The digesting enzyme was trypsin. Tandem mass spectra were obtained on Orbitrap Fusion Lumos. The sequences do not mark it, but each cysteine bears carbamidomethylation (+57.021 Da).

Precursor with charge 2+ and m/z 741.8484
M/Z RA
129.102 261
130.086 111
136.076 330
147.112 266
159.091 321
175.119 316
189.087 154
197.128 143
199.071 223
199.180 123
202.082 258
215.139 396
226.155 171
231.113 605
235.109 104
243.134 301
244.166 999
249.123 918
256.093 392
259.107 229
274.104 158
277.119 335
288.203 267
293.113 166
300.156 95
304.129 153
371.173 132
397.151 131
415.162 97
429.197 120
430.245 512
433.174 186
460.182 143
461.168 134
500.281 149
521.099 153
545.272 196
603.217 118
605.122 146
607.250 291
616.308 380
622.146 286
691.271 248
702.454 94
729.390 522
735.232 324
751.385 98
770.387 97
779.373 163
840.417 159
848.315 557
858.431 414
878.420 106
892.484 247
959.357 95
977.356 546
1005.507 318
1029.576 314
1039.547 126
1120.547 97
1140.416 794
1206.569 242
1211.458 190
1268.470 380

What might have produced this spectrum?
EFSNFELADWPK
Estimated confidence: secure, 99%
Also possible: none found

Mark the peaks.
147.112 = y1 | 244.166 = y2 | 430.245 = y3 | 545.272 = y4 | 616.308 = y5 | 729.390 = y6 | 858.431 = y7 | 1005.507 = y8 | 1206.569 = y10 | 277.119 = b2 | 129.102 = y1-18 | 130.086 = y1-17 | 226.155 = y2-18 | 840.417 = y7-18 | 259.107 = b2-18 | 460.182 = b4-18 | 461.168 = b4-17 | 607.250 = b5-18 | 249.123 = a2 | 300.156 = internal-LAD | 429.197 = internal-ELAD | 159.091 = imm W

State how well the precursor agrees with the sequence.
The m/z should be 741.8486 in theory, so the error is -0.3 ppm.